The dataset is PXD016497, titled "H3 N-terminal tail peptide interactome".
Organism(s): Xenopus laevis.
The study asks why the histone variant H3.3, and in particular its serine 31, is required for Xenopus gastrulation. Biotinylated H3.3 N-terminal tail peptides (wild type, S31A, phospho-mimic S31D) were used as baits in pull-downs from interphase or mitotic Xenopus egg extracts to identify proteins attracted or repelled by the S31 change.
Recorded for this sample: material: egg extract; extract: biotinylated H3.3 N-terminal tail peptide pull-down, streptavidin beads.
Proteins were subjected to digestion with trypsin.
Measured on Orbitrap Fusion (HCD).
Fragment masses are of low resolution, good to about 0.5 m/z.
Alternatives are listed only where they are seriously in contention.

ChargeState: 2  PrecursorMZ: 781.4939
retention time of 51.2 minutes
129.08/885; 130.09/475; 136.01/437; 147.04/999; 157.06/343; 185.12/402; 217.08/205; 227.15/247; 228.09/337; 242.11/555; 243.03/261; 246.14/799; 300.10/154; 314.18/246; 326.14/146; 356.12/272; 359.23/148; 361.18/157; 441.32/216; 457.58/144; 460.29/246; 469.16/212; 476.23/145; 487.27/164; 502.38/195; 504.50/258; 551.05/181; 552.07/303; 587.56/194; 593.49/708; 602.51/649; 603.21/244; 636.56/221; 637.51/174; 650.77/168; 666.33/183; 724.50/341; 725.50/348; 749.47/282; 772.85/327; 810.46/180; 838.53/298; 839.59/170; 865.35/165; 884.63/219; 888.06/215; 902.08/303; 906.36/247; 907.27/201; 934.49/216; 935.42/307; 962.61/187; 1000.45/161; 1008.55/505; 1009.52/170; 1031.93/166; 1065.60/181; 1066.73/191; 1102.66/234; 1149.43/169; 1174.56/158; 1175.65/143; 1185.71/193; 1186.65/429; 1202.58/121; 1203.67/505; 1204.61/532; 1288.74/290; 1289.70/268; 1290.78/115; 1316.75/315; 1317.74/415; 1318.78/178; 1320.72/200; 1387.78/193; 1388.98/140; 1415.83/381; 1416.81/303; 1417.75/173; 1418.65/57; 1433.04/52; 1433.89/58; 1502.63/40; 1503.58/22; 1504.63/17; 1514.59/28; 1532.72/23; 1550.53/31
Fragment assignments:
147.04  y1 +K
246.14  y2 +V
359.23  y3 +I
460.29  y4 +T
838.53  y8
1320.72  y12
242.11  b2 +IQ
356.12  b3 +N
469.16  b4 +L
724.50  b6 +VR
1102.66  b10
552.07  b10++
1203.67  b11 +T
602.51  b11++
1316.75  b12 +I
1415.83  b13 +V
129.08  y1-H2O
228.09  y2-H2O
1185.71  b11-H2O
1186.65  b11-NH3
441.32  a4
1288.74  a12
772.85  parent-H2O++
839.59  y8 M+1
1416.81  b13 M+1
Best candidate: IQNLVRPPLATIVK
Reliability: 99%
Chemical formula: C72H128N20O18 | Monoisotopic mass: 1560.9715 Da | Share of listed intensity explained: 42% | Backbone bonds with an ion: 8 of 13 | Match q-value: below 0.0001 | Residues the ladder does not order: I1-Q2, V5-R6, P7-A10